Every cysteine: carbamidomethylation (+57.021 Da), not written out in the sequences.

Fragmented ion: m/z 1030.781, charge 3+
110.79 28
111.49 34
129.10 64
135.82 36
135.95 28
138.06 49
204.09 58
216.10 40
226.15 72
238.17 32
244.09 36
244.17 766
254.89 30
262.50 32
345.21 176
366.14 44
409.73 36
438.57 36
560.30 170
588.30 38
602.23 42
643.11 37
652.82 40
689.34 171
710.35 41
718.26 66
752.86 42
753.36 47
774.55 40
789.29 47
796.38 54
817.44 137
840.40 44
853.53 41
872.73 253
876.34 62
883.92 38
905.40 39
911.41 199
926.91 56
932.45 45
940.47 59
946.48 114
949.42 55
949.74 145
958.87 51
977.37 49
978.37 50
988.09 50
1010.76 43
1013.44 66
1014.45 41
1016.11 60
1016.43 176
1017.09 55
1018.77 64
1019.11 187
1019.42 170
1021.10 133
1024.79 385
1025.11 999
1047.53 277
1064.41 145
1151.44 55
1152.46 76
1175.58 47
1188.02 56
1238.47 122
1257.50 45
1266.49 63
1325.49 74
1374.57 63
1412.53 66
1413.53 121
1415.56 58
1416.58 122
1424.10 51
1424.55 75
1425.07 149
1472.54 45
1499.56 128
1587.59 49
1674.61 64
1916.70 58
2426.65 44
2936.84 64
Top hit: (ac)-SDDDSRASTSSSSSSSSNQQTEKETNTPK
P(correct): 99%
PTMs: acetylation on the N-terminus
Molecular formula: C117H192N38O60
Matched intensity: 56%
Backbone bonds with an ion: 20 of 28
Protein match: Ubiquitin-conjugating enzyme E2 E1 (UBE2E1, P51965)
Position in protein: 2-30
Protein's organism: Homo sapiens
Precursor neutral mass: 3089.321 Da
Peak assignments:
* 1025.11 = precursor-NH3 3+
* 244.17 = y2
* 1024.79 = precursor-H2O 3+
* 1047.53 = y9
* 345.21 = y3
* 689.34 = y6
* 560.30 = y5
* 1064.41 = b10
* 817.44 = y7
* 1499.56 = b15
* 1238.47 = b12
* 946.48 = y8
* 1325.49 = b13
* 226.15 = y2-H2O
* 718.26 = b6
* 1412.53 = b14
* 129.10 = y1-H2O
* 876.34 = b8
* 1415.56 = b27-NH3 2+
* 926.91 = y17 2+
* 949.42 = y27 3+
* 1151.44 = b11
* 796.38 = y14 2+
* 1424.10 = b27 2+
* 978.37 = b9 isotope
* 977.37 = b9
* 1175.58 = y10
* 789.29 = b7
* 753.36 = y13 2+ isotope
* 1257.50 = b24-NH3 2+
* 752.86 = y13 2+
* 588.30 = y10 2+

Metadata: The sample material stems from Homo sapiens. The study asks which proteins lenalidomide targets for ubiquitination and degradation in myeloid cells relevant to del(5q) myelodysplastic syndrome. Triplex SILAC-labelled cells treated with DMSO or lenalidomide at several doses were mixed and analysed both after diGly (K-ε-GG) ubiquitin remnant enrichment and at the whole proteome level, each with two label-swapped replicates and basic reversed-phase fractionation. Conditions of this sample: extract: whole proteome; method: triplex SILAC (light/medium/heavy), basic reversed-phase fractionation, Q Exactive; silac mix: light DMSO, medium lenalidomide 1 uM, heavy lenalidomide 10 uM; fraction: 04. Protease: trypsin. Fragmentation | HCD.